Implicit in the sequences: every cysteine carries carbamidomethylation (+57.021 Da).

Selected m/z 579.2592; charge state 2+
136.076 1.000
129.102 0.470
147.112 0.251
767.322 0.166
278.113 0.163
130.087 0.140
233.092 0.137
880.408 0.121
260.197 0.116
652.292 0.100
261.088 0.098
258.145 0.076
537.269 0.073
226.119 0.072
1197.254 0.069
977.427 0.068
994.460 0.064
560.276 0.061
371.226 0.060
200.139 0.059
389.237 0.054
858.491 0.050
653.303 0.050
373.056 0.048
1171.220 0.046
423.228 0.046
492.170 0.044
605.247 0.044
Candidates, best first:
- YNIDDNFEK (secure)
Modified residues: none
Theoretical neutral mass: 1156.5037 Da
Mass error: +0.2 ppm
Share of listed intensity explained: 77%
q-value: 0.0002
Order not shown by the fragments: F7-E8
Peaks accounted for:
136.076 1.000 (immonium Y)
129.102 0.470 (y1-H2O+)
147.112 0.251 (y1+)
767.322 0.166 (y6+)
278.113 0.163 (b2+)
130.087 0.140 (y1-NH3+)
233.092 0.137 (unassigned)
880.408 0.121 (y7+)
260.197 0.116 (unassigned)
652.292 0.100 (y5+)
261.088 0.098 (b2-NH3+)
258.145 0.076 (y2-H2O+)
537.269 0.073 (y4+)
226.119 0.072 (unassigned)
1197.254 0.069 (unassigned)
977.427 0.068 (y8-NH3+)
994.460 0.064 (y8+)
560.276 0.061 (unassigned)
371.226 0.060 (unassigned)
200.139 0.059 (unassigned)
389.237 0.054 (unassigned)
858.491 0.050 (unassigned)
653.303 0.050 (unassigned)
373.056 0.048 (unassigned)
1171.220 0.046 (unassigned)
423.228 0.046 (y3+)
492.170 0.044 (DDNF internal)
605.247 0.044 (unassigned)

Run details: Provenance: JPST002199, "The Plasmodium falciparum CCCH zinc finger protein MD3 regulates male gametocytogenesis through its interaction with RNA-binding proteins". The digesting enzyme was trypsin. Tandem mass spectra were obtained by HCD.